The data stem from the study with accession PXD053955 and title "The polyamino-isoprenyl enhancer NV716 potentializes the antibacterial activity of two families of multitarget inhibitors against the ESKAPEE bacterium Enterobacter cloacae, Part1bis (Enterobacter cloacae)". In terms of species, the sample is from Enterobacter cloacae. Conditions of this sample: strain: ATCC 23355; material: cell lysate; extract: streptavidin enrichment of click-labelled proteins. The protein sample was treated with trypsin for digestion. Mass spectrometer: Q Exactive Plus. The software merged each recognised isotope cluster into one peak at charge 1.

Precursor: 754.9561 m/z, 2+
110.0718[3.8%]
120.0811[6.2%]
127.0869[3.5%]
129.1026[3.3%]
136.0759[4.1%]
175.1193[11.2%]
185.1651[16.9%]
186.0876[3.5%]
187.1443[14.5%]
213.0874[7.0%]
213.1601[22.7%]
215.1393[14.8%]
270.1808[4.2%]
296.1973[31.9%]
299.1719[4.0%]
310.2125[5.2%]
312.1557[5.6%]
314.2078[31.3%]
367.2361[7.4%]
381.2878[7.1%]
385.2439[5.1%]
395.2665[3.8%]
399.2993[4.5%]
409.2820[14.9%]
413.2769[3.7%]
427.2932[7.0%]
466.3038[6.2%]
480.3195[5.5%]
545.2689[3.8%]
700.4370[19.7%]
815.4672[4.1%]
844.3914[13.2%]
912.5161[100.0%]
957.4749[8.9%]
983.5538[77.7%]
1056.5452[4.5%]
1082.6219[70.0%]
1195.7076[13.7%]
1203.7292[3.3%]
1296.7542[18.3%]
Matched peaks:
175.12  y1 +R
700.44  y6
815.47  y7 +D
912.52  y8 +P
983.55  y9 +A
1082.62  y10 +V
1195.71  y11 +I
1296.75  y12 +T
213.16  b2 +VL
314.21  b3 +T
427.29  b4 +I
296.20  b3-H2O
409.28  b4-H2O
185.17  a2
399.30  a4
187.14  int(LT-CO)
213.09  int(PD)
215.14  int(LT)
312.16  int(PDV)
385.24  int(TIVA)
Best hit: VLTIVAPDVALLER 99%
PTMs: none
Monoisotopic mass: 1507.8974 Da
Protein: DNA mismatch repair protein MutL (mutL, A0A7H8U9X8)
Protein positions: 437-450
Neutral mass: 1507.898 Da
Order not shown by the fragments: V1-L2, V9-E13